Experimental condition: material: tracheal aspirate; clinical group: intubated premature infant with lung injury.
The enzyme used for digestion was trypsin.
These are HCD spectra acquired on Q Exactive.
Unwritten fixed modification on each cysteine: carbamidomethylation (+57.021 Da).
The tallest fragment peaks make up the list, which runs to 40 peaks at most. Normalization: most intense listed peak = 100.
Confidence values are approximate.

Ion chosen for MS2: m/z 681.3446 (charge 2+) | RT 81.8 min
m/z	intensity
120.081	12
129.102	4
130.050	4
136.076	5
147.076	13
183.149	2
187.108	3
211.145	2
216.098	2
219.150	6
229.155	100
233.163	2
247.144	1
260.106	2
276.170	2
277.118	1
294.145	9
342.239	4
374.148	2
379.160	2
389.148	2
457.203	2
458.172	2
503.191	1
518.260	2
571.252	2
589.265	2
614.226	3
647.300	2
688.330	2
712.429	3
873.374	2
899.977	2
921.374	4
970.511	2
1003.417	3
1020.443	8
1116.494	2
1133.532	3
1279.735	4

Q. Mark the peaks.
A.
* 229.155 = y2
* 342.239 = y3
* 518.260 = b4
* 647.300 = b5
* 921.374 = b7
* 1020.443 = b8
* 1133.532 = b9
* 211.145 = y2-H2O
* 1003.417 = b8-NH3
* 1116.494 = b9-NH3
* 233.163 = a2
* 374.148 = int. CNV
* 503.191 = int. ECNV
* 120.081 = Imm-F

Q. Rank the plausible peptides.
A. FLEQECNVLPL (0.98)